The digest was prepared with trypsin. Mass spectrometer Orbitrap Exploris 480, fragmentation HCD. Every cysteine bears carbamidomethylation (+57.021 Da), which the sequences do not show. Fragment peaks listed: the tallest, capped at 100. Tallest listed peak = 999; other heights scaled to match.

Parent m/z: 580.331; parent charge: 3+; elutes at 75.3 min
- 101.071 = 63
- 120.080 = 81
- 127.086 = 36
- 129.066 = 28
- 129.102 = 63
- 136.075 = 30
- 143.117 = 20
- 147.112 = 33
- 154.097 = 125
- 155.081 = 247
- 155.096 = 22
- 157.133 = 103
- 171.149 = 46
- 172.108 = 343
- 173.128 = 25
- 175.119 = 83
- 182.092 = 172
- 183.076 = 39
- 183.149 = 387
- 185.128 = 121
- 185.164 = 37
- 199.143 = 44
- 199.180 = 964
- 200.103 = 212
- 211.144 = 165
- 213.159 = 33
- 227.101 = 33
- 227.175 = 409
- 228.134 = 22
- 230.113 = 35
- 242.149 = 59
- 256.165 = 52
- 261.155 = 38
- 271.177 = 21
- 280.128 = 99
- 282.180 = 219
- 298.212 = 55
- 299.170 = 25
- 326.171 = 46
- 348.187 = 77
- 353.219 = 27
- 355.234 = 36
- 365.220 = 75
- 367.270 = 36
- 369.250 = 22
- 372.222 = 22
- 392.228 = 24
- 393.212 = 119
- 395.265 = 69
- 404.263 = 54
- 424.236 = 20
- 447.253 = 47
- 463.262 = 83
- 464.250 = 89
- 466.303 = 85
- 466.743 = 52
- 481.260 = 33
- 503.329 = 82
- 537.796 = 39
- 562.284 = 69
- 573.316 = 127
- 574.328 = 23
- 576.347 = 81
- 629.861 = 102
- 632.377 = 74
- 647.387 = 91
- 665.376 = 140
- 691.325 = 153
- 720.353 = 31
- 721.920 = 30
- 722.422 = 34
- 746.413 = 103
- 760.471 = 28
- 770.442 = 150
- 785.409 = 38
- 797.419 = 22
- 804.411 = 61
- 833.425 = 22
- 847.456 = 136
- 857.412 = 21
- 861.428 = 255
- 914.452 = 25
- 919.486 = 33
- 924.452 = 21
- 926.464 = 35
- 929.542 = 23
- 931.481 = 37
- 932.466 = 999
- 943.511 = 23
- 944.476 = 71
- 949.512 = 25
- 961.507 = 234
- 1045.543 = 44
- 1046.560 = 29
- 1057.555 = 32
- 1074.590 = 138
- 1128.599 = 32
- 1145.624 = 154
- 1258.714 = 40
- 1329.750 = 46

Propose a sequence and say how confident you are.
QAPIAIALNTNEVTKR
Assignment confidence: secure, 99%

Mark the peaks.
101.071 = a1; 172.108 = a2; 175.119 = y1; 182.092 = b2-H2O; 183.076 = b2-NH3; 200.103 = b2; 256.165 = int AIA; 280.128 = b3-NH3; 282.180 = int API; 299.170 = int ALN; 353.219 = int APIA; 369.250 = int IAIA; 392.228 = b4-H2O; 393.212 = b4-NH3; 395.265 = int PIAI; 404.263 = y3; 424.236 = y7^2; 463.262 = b5-H2O; 464.250 = b5-NH3; 466.303 = int PIAIA; 481.260 = y8^2; 503.329 = y4; 537.796 = y9^2; 573.316 = y10^2; 574.328 = prec-H2O^3; 576.347 = b6-H2O; 629.861 = y11^2; 632.377 = y5; 647.387 = b7-H2O; 665.376 = y12^2; 721.920 = y13^2; 722.422 = y13^2 13C; 746.413 = y6; 760.471 = b8-H2O; 770.442 = y14^2; 847.456 = y7; 943.511 = y8-H2O; 944.476 = y8-NH3; 961.507 = y8; 1057.555 = y9-NH3; 1074.590 = y9; 1128.599 = y10-NH3; 1145.624 = y10; 1258.714 = y11; 1329.750 = y12
Another precursor seems to contribute: LIAGLEDVSGGK/2 at m/z 579.82, with 147.112 = y1; 227.175 = b2; 261.155 = y3; 298.212 = b3; 348.187 = y4; 355.234 = b4; 447.253 = y5; 562.284 = y6; 691.325 = y7; 804.411 = y8; 861.428 = y9; 932.466 = y10